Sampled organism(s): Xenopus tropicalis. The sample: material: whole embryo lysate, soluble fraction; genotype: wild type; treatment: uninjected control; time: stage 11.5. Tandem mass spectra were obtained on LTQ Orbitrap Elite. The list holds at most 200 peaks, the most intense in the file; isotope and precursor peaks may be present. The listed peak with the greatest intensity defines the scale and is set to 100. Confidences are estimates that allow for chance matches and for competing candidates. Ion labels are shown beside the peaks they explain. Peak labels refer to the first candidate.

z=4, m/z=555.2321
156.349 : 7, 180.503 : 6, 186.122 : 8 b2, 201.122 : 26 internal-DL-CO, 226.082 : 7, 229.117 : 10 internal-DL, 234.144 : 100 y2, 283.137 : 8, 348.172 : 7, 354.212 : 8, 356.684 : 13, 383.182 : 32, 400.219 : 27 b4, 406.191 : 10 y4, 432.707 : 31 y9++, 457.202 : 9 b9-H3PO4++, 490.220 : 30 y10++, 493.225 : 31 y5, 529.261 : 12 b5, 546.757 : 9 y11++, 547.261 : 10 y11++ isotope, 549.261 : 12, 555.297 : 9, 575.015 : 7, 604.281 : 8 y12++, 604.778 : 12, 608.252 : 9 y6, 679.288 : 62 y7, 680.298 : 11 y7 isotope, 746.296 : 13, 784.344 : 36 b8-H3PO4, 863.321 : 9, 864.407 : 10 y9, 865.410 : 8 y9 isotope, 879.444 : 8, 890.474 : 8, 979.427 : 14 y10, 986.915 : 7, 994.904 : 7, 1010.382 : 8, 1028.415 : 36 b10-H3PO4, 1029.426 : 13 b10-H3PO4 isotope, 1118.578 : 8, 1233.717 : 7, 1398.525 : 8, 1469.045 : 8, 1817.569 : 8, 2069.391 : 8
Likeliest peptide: KGVDEAS[+79.9663]DEDLDGKADSGDSK
Probability correct: 99%
Alternatives: none found
Modifications: phosphorylation on S7
Formula: C84H137N24O44P
Calculated mass: 2216.8958 Da
Error: +1.6 ppm
Bond coverage: 12 of 20
Order taken from the database: K1-G2, V3-D4, A6-E9, G13-K14, G18-D19, S20-K21